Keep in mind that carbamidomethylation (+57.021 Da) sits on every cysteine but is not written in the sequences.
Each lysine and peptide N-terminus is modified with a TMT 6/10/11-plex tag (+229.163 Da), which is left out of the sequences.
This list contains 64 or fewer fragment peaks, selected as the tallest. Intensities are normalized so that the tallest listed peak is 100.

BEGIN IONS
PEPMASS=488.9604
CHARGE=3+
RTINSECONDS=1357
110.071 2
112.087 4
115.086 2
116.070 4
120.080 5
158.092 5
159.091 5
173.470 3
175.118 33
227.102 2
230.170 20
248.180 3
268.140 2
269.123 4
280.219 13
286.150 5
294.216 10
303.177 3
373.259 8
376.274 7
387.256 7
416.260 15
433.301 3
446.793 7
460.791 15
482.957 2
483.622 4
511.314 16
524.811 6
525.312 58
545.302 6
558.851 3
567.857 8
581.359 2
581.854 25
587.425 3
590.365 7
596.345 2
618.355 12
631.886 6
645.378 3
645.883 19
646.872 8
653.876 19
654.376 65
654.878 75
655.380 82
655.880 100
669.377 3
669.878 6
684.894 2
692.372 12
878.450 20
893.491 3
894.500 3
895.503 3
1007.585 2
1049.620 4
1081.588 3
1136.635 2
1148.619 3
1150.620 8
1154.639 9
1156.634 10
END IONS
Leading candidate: KWFELQR - 0.99
PTMs: only the fixed ones | Molecular formula: C64[13C]8H111N15[15N]2O15 | Theoretical neutral mass: 1463.8655 Da | Precursor mass error: -4.2 ppm | Bond coverage: 6 of 6 | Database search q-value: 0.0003 | Protein: Dolichyl-phosphate-mannose--protein mannosyltransferase (CTHT_0059600, G0SET1) | Location: 551-557 | Residues whose order the peaks leave open: none
Peak labels: 525.312 = b4(2+), 175.118 = y1, 581.854 = b5(2+), 230.170 = tag ion, 878.450 = y6, 645.883 = b6(2+), 416.260 = y3, 460.791 = b3(2+), 692.372 = y5, 294.216 = b1(2+), 387.256 = b2(2+), 545.302 = y4, 158.092 = y1-NH3, 159.091 = immonium W, 120.080 = immonium F, 286.150 = y2-NH3, 112.087 = immonium R-NH3, 1049.620 = b4, 587.425 = b1, 303.177 = y2, 482.957 = precursor-H2O(3+)

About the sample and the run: The sample comes from Thermochaetoides thermophila. The sample: strain: CGMCC 3.17990; material: mycelium; medium: CCM medium; time: 3 days growth; temperature: 30, 50 and 55 °C mixed in one TMT set; fraction: 11. Proteins were proteolysed with trypsin. Instrument: Q Exactive Plus (fragmentation by HCD).